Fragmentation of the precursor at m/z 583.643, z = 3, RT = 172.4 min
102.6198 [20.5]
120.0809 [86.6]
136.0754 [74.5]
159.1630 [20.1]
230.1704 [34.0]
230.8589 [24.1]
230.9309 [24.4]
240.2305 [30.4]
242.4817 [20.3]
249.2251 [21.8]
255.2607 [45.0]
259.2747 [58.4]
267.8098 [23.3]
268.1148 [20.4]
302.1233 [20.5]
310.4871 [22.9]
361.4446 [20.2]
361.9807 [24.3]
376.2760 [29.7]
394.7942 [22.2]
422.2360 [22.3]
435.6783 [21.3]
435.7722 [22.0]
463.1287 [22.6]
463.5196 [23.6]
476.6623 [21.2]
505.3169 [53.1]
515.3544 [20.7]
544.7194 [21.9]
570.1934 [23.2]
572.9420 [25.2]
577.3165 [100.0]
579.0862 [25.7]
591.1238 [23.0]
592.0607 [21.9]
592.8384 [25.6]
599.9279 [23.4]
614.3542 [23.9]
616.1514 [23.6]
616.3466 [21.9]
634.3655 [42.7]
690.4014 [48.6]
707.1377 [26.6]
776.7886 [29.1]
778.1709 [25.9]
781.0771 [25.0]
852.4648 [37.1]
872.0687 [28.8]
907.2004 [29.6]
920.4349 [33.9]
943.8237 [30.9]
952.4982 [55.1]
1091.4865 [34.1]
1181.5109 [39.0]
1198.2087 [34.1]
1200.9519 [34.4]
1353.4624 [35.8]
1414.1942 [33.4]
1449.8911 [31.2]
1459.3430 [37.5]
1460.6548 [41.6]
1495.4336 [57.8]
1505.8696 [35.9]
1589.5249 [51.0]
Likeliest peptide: [TMT6plex]-AFELFDYEEK[TMT6plex]
Match confidence: firm, 99%
Monoisotopic mass: 1747.9074 Da; Share of listed intensity explained: 26%
Marked peaks: 120.0809: imm(F) | 136.0754: imm(Y) | 230.1704: whole tag | 376.2760: y1 | 505.3169: y2 | 577.3165: b3 | 616.3466: y3-H2O | 634.3655: y3 | 690.4014: b4 | 952.4982: b6

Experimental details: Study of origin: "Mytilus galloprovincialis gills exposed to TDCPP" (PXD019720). Taxonomy: Mytilus galloprovincialis. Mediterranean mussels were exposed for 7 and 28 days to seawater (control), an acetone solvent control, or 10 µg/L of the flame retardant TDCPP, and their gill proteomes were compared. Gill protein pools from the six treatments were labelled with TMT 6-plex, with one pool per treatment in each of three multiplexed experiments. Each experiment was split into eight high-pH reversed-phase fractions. Sample details: run type: fraction series; material: gills; mixed conditions: control, solvent control (acetone) and TDCPP 10 µg/L at 7 and 28 days; extract: high pH reversed-phase peptide fraction; fraction: fraction 4. Digested with trypsin. Instrument used: LTQ Orbitrap Elite.